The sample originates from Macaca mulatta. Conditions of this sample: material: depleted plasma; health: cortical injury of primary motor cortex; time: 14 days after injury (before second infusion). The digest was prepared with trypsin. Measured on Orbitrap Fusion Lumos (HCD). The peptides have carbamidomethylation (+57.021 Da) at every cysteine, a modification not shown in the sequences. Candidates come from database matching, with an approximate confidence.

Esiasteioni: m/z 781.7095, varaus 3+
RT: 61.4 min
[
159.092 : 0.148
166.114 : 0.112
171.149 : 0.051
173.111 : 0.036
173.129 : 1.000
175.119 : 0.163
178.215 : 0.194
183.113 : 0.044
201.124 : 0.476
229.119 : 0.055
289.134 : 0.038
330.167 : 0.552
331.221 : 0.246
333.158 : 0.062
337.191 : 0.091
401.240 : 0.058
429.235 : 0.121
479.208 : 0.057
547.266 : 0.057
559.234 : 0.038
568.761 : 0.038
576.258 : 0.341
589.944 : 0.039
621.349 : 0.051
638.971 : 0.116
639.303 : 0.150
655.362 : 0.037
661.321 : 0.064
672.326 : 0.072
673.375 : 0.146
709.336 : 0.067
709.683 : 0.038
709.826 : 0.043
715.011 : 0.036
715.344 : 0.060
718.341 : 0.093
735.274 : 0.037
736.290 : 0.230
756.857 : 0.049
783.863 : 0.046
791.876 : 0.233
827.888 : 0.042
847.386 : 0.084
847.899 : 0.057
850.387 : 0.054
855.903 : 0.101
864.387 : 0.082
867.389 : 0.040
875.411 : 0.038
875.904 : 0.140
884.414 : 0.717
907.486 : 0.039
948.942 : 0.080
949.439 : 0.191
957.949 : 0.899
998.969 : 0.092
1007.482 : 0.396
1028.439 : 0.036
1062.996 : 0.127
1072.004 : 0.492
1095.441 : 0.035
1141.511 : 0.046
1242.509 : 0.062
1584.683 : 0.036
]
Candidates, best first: {"SIEVFGQFNGKSCTDAVGDRR": 0.99}
Calculated mass: 2342.1073 Da
Precursor error: -0.3 ppm
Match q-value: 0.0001
Protein match: Complement component C9 (C9, F7GRY2)
Residues: 66-86
What each peak is: 173.13 is a2+; 957.95 is y17++; 884.41 is y16++; 330.17 is b3+; 1072.00 is y19++; 201.12 is b2+; 1007.48 is y18++; 331.22 is y2+; 791.88 is y14++; 949.44 is b18++; 175.12 is y1+; 673.38 is y6+; 875.90 is y16-NH3++; 1063.00 is y19-H2O++; 429.24 is b4+; 166.11 is y2++; 855.90 is y15++; 718.34 is y13++; 998.97 is y18-NH3++; 337.19 is y6++; 847.39 is y15-NH3++; 948.94 is y17-H2O++; 709.34 is y13-H2O++; 661.32 is y12++; 333.16 is internal-FGQ; 715.34 is y19+++ isotope; 401.24 is a4+; 229.12 is internal-EV; 183.11 is b2-H2O+; 709.83 is y13-NH3++; 875.41 is y16-H2O++; 568.76 is y10++; 655.36 is y6-H2O+; 715.01 is y19+++